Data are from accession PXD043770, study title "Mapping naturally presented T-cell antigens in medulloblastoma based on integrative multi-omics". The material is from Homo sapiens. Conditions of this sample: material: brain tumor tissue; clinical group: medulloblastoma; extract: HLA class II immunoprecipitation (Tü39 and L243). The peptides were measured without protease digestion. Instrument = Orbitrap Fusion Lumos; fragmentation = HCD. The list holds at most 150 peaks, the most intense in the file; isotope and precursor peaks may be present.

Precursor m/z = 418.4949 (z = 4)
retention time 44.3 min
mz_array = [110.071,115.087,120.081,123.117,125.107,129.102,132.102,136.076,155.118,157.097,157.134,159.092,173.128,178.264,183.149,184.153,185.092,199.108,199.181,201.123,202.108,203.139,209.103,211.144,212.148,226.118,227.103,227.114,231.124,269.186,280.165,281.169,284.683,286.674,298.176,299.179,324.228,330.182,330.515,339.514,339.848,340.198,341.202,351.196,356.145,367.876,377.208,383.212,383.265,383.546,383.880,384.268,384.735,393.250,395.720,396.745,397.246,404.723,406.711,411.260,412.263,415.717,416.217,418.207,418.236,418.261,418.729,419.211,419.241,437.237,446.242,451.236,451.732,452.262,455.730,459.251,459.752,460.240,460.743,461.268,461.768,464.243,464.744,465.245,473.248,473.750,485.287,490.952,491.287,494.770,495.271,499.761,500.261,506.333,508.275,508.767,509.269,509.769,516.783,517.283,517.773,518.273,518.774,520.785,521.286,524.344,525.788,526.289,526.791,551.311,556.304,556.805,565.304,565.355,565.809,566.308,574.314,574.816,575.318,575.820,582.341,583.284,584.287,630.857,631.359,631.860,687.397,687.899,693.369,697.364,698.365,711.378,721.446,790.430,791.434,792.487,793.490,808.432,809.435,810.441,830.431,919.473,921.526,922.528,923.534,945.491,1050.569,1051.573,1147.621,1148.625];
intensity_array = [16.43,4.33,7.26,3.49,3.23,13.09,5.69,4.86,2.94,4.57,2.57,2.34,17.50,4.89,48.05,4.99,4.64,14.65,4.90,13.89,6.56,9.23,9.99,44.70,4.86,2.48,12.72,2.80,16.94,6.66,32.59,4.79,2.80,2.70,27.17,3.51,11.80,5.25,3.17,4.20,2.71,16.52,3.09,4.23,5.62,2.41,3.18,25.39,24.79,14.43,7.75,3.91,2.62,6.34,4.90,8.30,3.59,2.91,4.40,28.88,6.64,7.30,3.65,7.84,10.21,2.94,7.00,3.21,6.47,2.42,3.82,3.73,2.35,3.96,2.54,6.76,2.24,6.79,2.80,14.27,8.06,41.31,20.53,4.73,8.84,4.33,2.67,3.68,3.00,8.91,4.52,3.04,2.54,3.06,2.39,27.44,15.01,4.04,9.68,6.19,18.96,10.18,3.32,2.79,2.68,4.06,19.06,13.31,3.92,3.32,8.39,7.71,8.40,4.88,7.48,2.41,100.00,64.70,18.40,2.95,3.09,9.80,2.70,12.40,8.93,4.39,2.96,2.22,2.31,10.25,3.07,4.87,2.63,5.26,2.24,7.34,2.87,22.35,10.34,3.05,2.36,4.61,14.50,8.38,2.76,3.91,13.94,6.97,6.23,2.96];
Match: LSPLLPEEARPKHAL
ID confidence: almost certain, 99%
Modified residues: none | Monoisotopic mass: 1669.9515 Da | Precursor mass error: -0.6 ppm | Share of listed intensity explained: 63% | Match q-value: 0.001 | Taxon: Homo sapiens | Observed mass: 1669.950 Da | Residues the ladder does not order: L1-S2, R10-K12
Identified fragments:
y1 132.102
y2 203.139
y3 340.198
y6 721.446
y7 792.487
y7^2 396.745
y8 921.526
y8^2 461.268
y9 1050.569
y9^2 525.788
y10 1147.621
y10^2 574.314
y10^3 383.212
y11^2 630.857
y12^2 687.397
y13^3 490.952
b2 201.123
b3 298.176
b4 411.260
b5 524.344
y8-18^2 452.262
y9-18^2 516.783
y10-18^2 565.304
b3-18 280.165
b4-18 393.250
b5-18 506.333
a2 173.128
a4 383.265
SP-28 internal 157.097
PL-28 internal 183.149
SP internal 185.092
PE-28 internal 199.108
HA internal 209.103
PL internal 211.144
PE internal 227.103
PLL internal 324.228
PEE internal 356.145
PEEAR internal 583.284
imm(H) 110.071
PL-28 internal M+1 184.153
PL internal M+1 212.148
b3-18 M+1 281.169
b3 M+1 299.179
y3 M+1 341.202
y10^3 M+1 383.546
y10^3 M+2 383.880
a4 M+1 384.268
y7^2 M+1 397.246
b4 M+1 412.263
y8^2 M+1 461.768
y13^3 M+1 491.287
y9-18^2 M+1 517.283
y9^2 M+1 526.289
y9^2 M+2 526.791
y10-18^2 M+1 565.809
y10-18^2 M+2 566.308
y10^2 M+1 574.816
y10^2 M+2 575.318
y10^2 M+3 575.820
PEEAR internal M+1 584.287
y11^2 M+1 631.359
y11^2 M+2 631.860
y12^2 M+1 687.899
y7 M+1 793.490
y8 M+1 922.528
y8 M+2 923.534
y9 M+1 1051.573
y10 M+1 1148.625